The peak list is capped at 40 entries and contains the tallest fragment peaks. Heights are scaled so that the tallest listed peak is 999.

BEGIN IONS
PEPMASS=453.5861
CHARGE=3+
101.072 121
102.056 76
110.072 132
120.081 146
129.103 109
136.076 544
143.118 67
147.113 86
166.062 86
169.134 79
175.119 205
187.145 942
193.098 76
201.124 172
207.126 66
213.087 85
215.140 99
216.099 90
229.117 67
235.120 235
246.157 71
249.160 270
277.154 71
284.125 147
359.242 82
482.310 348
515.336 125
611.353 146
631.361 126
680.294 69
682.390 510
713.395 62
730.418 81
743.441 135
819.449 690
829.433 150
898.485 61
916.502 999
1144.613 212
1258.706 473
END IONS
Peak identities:
y1	175.119
y4	482.310
y5	611.353
y6	682.390
y7	819.449
y8	916.502
y10	1144.613
b2	215.140
y8-H2O	898.485
a2	187.145
internal-LD-CO	201.124
internal-PH-CO	207.126
internal-LD	229.117
internal-PH	235.120
immonium E	102.056
immonium H	110.072
Best hit: TLDLPHAEPLPR (99%)
Chemical formula: C61H99N17O18
Theoretical neutral mass: 1357.7354 Da
Precursor error: +0.8 ppm
Matched intensity: 60%
Backbone bonds with an ion: 7 of 11
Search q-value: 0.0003
Neutral mass: 1357.736 Da

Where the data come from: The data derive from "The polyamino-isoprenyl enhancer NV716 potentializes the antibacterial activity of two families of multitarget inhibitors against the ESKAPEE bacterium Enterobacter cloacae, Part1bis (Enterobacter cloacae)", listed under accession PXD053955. The sample material stems from Enterobacter cloacae. Sample details: strain: ATCC 23355; material: cell lysate; extract: streptavidin enrichment of click-labelled proteins. Proteolysis was carried out with trypsin. Instrument | Q Exactive Plus. Multiply charged fragments may be listed at their singly charged m/z, since the data were charge-deconvoluted.